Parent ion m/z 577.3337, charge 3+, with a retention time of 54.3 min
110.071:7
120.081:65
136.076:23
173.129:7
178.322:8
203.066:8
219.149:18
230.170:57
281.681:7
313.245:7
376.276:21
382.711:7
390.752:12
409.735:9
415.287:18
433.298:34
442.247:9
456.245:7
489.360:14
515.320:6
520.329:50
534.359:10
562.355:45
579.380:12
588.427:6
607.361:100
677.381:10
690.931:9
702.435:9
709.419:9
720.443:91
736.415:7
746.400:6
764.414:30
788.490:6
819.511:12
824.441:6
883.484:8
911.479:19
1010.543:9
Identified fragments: y1 at 376.276; y2 at 433.298; y3 at 520.329; y4 at 607.361; y5 at 720.443; y6 at 819.511; y9 2+ at 690.931; b2 at 203.066; b5 at 764.414; b5 2+ at 382.711; b6 at 911.479; b6 2+ at 456.245; b7 at 1010.543; y2-H2O at 415.287; y5-H2O at 702.435; b5-H2O at 746.400; a5 at 736.415; a6 at 883.484; int. FGK[TMT6plex] at 562.355; int. DFGK[TMT6plex] at 677.381; int. FGK[TMT6plex]F at 709.419; imm. F at 120.081; cleaved tag at 230.170
Candidates:
- SDFGK[TMT6plex]FVLSSGK[TMT6plex] [firm]
Mods: a TMT 6/10/11-plex tag on K5 and a TMT 6/10/11-plex tag on K12; Formula: C74[13C]8H130N16[15N]2O22; Bond coverage: 9 of 11; Neutral mass: 1728.979 Da; Residues the ladder does not order: S1-D2, G4-K5

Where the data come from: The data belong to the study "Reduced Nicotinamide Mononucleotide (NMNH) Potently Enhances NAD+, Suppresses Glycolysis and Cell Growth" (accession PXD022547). Taxon: Homo sapiens. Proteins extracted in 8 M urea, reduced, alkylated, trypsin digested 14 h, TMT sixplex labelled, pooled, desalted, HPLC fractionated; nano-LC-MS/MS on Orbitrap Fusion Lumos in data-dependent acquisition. Sample details: material: cultured cells. enzyme=trypsin. For these measurements the instrument was Orbitrap Fusion Lumos and fragmentation was done by HCD.